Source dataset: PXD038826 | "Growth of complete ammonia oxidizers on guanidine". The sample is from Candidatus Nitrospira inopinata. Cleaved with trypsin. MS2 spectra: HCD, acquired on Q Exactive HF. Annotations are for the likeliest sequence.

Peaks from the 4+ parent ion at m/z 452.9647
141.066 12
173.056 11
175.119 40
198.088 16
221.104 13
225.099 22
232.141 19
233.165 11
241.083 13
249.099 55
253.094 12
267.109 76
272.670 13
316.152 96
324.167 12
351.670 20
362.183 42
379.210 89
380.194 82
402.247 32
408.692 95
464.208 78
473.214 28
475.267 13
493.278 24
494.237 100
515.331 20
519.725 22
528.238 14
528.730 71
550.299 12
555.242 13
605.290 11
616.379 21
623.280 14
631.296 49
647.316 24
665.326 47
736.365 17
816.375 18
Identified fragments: 173.056 (int(GD)), 175.119 (y1), 225.099 (int(HD-CO)), 232.141 (y2), 249.099 (b2-H2O), 253.094 (int(HD)), 267.109 (b2), 316.152 (y5(2+)), 351.670 (y6(2+)), 362.183 (b3-H2O), 379.210 (y3), 380.194 (b3), 408.692 (y8(2+)), 464.208 (y9-H2O(2+)), 473.214 (y9(2+)), 475.267 (b4-H2O), 493.278 (b4), 494.237 (y4), 528.238 (y10-H2O(2+)), 528.730 (y10-NH3(2+)), 550.299 (b5), 631.296 (y5), 647.316 (b6-H2O), 665.326 (b6), 736.365 (b7), 816.375 (y8)
Hits:
1) EHLIGDAQEGGAHDFGR [99%]
Modified residues: none | Precursor error: +3.3 ppm | Explained intensity: 84% | Bonds covered: 14 of 16 | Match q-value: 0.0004 | Protein's organism: Candidatus Nitrospira | Observed mass: 1807.830 Da